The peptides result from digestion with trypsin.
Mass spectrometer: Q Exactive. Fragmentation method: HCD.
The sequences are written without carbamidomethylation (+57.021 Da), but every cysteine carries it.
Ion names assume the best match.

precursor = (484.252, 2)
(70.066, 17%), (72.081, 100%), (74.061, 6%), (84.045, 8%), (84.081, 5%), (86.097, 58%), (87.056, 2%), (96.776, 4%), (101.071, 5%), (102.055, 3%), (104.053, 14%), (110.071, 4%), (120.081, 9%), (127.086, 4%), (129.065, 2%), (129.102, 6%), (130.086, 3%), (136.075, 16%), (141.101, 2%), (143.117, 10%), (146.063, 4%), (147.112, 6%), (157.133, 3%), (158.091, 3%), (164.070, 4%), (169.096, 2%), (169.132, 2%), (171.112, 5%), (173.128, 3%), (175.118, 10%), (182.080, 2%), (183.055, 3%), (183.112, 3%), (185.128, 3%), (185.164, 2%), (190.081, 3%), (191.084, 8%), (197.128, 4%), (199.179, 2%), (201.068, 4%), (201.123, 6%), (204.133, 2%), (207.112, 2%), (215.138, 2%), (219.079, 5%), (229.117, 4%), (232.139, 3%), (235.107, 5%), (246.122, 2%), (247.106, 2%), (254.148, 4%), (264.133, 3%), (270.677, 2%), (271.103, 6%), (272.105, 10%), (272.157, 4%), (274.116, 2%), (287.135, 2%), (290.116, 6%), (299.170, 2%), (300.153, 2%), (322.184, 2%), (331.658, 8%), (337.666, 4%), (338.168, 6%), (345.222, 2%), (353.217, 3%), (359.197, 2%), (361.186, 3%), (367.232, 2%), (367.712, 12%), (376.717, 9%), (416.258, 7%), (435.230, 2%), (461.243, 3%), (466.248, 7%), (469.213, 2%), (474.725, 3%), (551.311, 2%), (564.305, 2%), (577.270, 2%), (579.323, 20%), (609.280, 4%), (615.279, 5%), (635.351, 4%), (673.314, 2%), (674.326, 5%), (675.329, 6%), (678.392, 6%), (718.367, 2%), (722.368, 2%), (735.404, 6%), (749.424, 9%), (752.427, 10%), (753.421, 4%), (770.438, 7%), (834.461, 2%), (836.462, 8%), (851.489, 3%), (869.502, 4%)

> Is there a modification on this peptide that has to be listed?
No, there is none to report.

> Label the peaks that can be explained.
175.118: y1 +R | 232.139: y2 +G | 345.222: y3 +L | 416.258: y4 +A | 579.323: y5 +Y | 678.392: y6 +V | 749.424: y7 +A | 836.462: y8 +S | 219.079: b2 +MS | 290.116: b3 +A | 158.091: y1-NH3 | 201.068: b2-H2O | 272.105: b3-H2O | 191.084: a2 | 143.117: AV-CO internal | 157.133: AL-CO internal | 171.112: AV internal | 185.128: AL internal | 207.112: YA-CO internal | 235.107: YA internal | 72.081: immonium V | 86.097: immonium L/I | 104.053: immonium M | 136.075: immonium Y

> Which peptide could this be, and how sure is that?
MSAVYALGR [0.99]

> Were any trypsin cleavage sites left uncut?
No.

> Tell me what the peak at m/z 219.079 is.
m/z 219.079 is assigned as b2, that is, the first 2 residues (MS), charge 1+.